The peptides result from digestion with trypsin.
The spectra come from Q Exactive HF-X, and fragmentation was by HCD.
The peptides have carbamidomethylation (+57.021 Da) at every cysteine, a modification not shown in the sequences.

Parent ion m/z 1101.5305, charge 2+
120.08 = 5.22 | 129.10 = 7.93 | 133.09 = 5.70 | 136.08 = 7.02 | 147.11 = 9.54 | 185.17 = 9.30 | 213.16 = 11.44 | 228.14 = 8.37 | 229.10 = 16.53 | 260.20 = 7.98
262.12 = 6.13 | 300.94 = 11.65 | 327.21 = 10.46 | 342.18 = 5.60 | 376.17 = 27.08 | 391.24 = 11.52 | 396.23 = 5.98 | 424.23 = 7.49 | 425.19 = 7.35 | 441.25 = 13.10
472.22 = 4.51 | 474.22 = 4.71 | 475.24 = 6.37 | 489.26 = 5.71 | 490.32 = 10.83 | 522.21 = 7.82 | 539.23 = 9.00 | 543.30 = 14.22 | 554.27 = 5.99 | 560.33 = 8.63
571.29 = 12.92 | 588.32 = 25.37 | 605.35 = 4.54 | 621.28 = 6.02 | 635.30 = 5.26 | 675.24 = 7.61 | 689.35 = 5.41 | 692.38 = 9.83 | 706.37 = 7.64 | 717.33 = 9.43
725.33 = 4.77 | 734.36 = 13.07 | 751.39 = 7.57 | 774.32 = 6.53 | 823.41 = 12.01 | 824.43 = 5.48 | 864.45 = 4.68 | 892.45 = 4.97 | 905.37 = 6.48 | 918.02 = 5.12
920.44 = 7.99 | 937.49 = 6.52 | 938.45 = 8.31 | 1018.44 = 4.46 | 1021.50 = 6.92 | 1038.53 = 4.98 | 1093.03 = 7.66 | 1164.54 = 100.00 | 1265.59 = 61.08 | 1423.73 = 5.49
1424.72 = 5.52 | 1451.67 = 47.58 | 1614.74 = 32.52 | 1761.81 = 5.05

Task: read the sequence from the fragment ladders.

Neutral precursor mass: 2201.046 Da, from m/z 1101.5305 at charge 2+.

From a start of water plus a proton (19.018), the y ions read from the C-terminal end:
y1 147.11: +128.09 = K
y2 260.20: +113.09 = L/I
y3 391.24: +131.04 = M
y4 490.32: +99.08 = V
y5 605.35: +115.03 = D
y6 692.38: +87.03 = S
y7 823.41: +131.03 = M
y8 938.45: +115.04 = D
y10 1164.54: +226.09 = perhaps E + P (order unknown)
y11 1265.59: +101.05 = T
y12 1451.67: +186.08 = W
y13 1614.74: +163.07 = Y
y14 1761.81: +147.07 = F
Taking the last y ion from MH+ leaves 440.24 = a gap, not read here

b-ion series, N-terminus onward, starting at 1.007 (a proton):
b2 213.16: +212.15 = perhaps L/I + V (order unknown)
b3 327.21: +114.05 = N
b4 441.25: +114.04 = N
b5 588.32: +147.07 = F
b6 751.39: +163.07 = Y
b8 1038.53: +287.14 = perhaps M + R, or T + W (order unknown)

Putting the steps together: [gap 212.15]NNFYWT[gap 226.09]DMSDVMLK. This is not a full sequence. I and L are not distinguished.

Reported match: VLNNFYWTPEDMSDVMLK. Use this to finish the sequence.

The gap of 212.15 is VL, calculated 212.152.
The gap of 226.09 is PE, calculated 226.095.
Peptide mass: 2201.017 Da (calculated).

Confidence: 0.99
Peak assignments:
- y1, 147.11
- y2, 260.20
- y3, 391.24
- y4, 490.32
- y5, 605.35
- y6, 692.38
- y7, 823.41
- y8, 938.45
- y10, 1164.54
- y11, 1265.59
- y12, 1451.67
- y13, 1614.74
- y14, 1761.81
- b2, 213.16
- b3, 327.21
- b4, 441.25
- b5, 588.32
- b6, 751.39
- b8, 1038.53
- y1-H2O, 129.10
- y12-H2O 2+, 717.33
- b4-NH3, 424.23
- b5-NH3, 571.29
- b6-NH3, 734.36
- b7-NH3, 920.44
- b8-NH3, 1021.50
- a2, 185.17
- a5, 560.33
- precursor-NH3 2+, 1093.03
- int. LN, 228.14
- int. NN, 229.10
- int. NF, 262.12
- int. LNN, 342.18
- int. NNF, 376.17
- int. NFY, 425.19
- int. LNNF, 489.26
- int. NNFY, 539.23
- Imm-F, 120.08
- Imm-Y, 136.08